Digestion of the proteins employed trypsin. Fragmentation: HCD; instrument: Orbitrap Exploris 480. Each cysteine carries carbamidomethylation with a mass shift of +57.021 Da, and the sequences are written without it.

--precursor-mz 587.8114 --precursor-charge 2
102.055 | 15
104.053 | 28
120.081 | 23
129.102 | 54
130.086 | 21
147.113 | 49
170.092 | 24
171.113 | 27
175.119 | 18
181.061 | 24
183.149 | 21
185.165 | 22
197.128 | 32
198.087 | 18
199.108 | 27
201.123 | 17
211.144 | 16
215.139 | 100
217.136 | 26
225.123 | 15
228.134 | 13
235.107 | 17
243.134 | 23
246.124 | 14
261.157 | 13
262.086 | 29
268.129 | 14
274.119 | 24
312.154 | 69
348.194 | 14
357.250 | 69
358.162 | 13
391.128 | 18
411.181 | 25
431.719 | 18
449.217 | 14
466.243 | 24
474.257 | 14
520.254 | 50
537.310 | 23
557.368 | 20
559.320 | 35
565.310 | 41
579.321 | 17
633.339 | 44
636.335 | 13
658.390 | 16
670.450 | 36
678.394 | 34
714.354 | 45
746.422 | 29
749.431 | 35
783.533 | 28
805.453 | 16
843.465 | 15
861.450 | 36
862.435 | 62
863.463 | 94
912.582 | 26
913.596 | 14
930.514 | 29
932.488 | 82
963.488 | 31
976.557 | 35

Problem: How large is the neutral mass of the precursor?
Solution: (m/z − 1.00728) × 2 = 1173.608 Da.

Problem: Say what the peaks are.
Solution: y1 +K at 147.113 | y4 +NGM at 449.217 | y5 +A at 520.254 | y6 +I at 633.339 | y7 +L at 746.422 | y8 +D at 861.450 | y9 +A at 932.488 | b2 +EI at 243.134 | y1-H2O at 129.102 | y1-NH3 at 130.086 | b2-H2O at 225.123 | a1 at 102.055 | a2 at 215.139 | M immonium at 104.053

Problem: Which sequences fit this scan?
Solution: EIADLIANGMK (confidence 99%)
Probable second peptide in the scan: NM(+15.99)EIISIPLK, 2+, precursor 587.33. Ions: b2 at 262.086 | y3 at 357.250 | b3 at 391.128 | y5 at 557.368 | y6 at 670.450 | y7 at 783.533 | y8 at 912.582